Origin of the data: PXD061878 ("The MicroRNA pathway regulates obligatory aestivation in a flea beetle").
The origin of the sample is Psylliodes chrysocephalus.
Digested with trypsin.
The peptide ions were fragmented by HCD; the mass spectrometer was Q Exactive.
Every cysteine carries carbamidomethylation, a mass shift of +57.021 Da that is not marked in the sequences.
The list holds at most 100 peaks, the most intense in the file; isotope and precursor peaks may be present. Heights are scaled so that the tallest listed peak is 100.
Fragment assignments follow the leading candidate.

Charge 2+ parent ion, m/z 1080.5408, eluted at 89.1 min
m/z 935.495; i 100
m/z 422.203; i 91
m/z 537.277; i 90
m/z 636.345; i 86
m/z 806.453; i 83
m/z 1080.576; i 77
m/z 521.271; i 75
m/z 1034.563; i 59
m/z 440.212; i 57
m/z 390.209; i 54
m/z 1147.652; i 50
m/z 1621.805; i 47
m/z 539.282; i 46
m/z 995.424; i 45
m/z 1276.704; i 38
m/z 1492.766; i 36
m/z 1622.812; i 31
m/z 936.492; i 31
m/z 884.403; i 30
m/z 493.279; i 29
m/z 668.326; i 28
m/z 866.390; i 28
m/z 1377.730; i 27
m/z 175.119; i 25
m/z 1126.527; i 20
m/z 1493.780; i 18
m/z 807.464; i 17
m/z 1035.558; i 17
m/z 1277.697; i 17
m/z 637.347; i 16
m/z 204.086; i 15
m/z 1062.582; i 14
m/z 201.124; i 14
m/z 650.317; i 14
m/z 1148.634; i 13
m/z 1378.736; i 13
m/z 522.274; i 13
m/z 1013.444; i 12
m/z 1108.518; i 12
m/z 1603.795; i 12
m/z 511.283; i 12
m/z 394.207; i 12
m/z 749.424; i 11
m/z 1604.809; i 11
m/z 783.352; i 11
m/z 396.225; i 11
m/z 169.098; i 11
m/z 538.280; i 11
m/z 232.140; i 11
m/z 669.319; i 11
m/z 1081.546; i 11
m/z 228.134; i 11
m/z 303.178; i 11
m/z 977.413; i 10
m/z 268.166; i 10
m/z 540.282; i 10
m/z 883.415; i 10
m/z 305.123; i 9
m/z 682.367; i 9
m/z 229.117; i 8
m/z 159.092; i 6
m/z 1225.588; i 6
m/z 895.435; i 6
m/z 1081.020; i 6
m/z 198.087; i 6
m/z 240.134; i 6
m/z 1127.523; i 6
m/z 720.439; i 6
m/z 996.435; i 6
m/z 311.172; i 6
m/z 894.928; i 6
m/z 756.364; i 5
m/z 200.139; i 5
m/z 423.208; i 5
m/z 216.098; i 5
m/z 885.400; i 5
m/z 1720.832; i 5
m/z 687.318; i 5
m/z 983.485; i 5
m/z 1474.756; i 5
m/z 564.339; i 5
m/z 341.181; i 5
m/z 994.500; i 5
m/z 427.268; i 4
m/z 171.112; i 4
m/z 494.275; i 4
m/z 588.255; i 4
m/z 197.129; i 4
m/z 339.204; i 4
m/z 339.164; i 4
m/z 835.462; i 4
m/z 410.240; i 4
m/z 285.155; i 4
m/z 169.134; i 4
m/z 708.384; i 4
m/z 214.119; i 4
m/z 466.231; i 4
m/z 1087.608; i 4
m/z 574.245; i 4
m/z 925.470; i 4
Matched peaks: 175.12 -> y1, 303.18 -> y2, 390.21 -> y3, 537.28 -> y4, 636.35 -> y5, 749.42 -> y6, 806.45 -> y7, 935.50 -> y8, 1034.56 -> y9, 1147.65 -> y10, 1276.70 -> y11, 1377.73 -> y12, 1492.77 -> y13, 1621.81 -> y14, 339.16 -> b4, 440.21 -> b5, 539.28 -> b6, 668.33 -> b7, 783.35 -> b8, 884.40 -> b9, 1013.44 -> b10, 1126.53 -> b11, 1225.59 -> b12, 1474.76 -> y13-H2O, 1603.80 -> y14-H2O, 422.20 -> b5-H2O, 521.27 -> b6-H2O, 650.32 -> b7-H2O, 866.39 -> b9-H2O, 995.42 -> b10-H2O, 1108.52 -> b11-H2O, 197.13 -> a2, 311.17 -> a4, 171.11 -> internal LG, 198.09 -> internal SQ-H2O, 201.12 -> internal TV, 216.10 -> internal SQ, 228.13 -> internal LGG, 229.12 -> internal VE, 423.21 -> b5-H2O isotope, 522.27 -> b6-H2O isotope, 538.28 -> y4 isotope, 540.28 -> b6 isotope, 637.35 -> y5 isotope, 885.40 -> b9 isotope, 936.49 -> y8 isotope, 996.44 -> b10-H2O isotope, 1035.56 -> y9 isotope, 1127.52 -> b11 isotope, 1277.70 -> y11 isotope, 1378.74 -> y12 isotope, 1493.78 -> y13 isotope, 1604.81 -> y14-H2O isotope, 1622.81 -> y14 isotope
Call: (pyro)-QLGGTVEDTELVEGIVFSQR
Conf.: 99%
Modified residues: cyclisation to pyroglutamate on the N-terminus
Monoisotopic mass: 2159.0746 Da
Mass error: -3.5 ppm
Intensity explained: 78%
Bond coverage: 16 of 19
From protein: T-complex protein 1 subunit delta (PSYICH_LOCUS4729, A0A9P0GAJ2)
Position in protein: 206-225
Observed mass: 2159.067 Da